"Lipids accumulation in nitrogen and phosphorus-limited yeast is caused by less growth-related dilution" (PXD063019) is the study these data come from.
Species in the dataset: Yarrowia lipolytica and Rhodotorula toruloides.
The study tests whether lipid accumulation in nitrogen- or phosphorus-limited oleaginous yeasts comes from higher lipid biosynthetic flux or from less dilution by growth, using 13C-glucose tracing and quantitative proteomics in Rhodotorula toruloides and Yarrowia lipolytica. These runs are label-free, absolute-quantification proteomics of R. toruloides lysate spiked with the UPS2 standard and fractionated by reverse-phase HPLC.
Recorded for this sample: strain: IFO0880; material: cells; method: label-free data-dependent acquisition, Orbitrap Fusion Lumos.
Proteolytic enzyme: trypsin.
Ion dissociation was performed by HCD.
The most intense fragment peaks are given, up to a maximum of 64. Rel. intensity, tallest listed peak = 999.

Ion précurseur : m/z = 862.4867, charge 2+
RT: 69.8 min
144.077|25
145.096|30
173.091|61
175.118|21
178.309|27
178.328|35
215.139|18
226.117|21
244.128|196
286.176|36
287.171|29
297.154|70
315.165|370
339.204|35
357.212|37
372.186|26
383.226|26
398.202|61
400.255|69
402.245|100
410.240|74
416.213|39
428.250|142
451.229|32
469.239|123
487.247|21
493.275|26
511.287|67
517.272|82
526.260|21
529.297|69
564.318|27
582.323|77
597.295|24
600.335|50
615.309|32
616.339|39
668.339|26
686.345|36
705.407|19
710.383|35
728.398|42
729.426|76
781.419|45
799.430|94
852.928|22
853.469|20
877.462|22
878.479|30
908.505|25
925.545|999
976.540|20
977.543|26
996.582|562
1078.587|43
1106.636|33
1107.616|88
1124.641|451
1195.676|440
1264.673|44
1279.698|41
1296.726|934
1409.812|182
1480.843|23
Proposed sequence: TAAAITAQAPVLVDNLR
Confidence in the match: 99%
Mods: none; Calculated mass: 1722.9628 Da; Error: -2.3 ppm; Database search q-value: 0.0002; Precursor neutral mass: 1722.959 Da; Order not fixed by the main ion series: T1-A2, P10-V11, N15-L16
Fragment assignments: 925.545 = y8 | 1296.726 = y12 | 996.582 = y9 | 1124.641 = y10 | 1195.676 = y11 | 315.165 = b4 | 244.128 = b3 | 1409.812 = y13 | 428.250 = b5 | 402.245 = y3 | 799.430 = b9 | 1107.616 = y10-NH3 | 517.272 = y4 | 582.323 = b7-H2O | 729.426 = y6 | 410.240 = b5-H2O | 297.154 = b4-H2O | 529.297 = b6 | 400.255 = a5 | 511.287 = b6-H2O | 173.091 = b2 | 600.335 = b7 | 781.419 = b9-H2O | 728.398 = b8 | 1279.698 = y12-NH3 | 616.339 = y5 | 357.212 = AAIT internal | 286.176 = AIT internal | 710.383 = b8-H2O | 1106.636 = y10-H2O | 878.479 = b10-H2O | 145.096 = a2 | 287.171 = a4 | 977.543 = b11-H2O | 372.186 = TAQA internal | 1480.843 = y14 | 175.118 = y1 | 226.117 = b3-H2O | 705.407 = y13(2+) | 215.139 = IT internal